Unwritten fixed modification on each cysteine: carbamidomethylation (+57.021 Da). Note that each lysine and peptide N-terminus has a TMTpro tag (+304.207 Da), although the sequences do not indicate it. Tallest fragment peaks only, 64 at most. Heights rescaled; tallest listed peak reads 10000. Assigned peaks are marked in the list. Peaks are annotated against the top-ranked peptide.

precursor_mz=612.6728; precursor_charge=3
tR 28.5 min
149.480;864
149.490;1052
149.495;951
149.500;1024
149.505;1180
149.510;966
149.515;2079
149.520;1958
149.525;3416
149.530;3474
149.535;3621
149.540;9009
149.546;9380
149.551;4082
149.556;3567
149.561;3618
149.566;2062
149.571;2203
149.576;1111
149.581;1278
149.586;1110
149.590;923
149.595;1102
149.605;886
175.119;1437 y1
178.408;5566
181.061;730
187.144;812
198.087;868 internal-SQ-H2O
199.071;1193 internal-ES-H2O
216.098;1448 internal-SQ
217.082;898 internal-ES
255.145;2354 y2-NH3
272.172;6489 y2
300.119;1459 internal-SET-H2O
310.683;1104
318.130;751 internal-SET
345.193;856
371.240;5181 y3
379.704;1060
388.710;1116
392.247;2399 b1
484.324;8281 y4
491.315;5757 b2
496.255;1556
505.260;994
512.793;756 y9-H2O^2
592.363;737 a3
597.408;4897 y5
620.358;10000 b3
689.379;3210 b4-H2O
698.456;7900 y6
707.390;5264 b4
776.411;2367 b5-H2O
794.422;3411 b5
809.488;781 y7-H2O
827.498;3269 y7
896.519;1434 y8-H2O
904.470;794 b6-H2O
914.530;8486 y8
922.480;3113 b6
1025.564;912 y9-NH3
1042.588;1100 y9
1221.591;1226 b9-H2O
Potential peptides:
- SVESSQSETLIVPR	confident
Elemental formula: C72[13C]7H135N19[15N]2O28 | Error: +0.3 ppm | Explained intensity: 57% | Bond coverage: 13 of 13 | Taxon: Homo sapiens | Neutral mass: 1834.997 Da | Order not fixed by the main ion series: none

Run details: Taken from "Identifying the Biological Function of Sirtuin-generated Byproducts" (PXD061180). Species of origin: Homo sapiens. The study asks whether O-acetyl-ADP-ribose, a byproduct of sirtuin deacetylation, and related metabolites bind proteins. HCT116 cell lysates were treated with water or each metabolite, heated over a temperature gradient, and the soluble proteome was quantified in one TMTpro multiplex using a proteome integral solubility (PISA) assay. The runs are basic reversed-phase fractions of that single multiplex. Sample conditions: strain: HCT116; material: cell lysate; extract: soluble fraction after 48-58 °C heat gradient; multiplexed treatments: water control, O-acetyl-ADP-ribose, ADP-ribose, nicotinamide, NAD, AMP (1 mM each). The proteins underwent trypsin digestion. The instrument in this experiment was Orbitrap Fusion Lumos; ions were fragmented by HCD.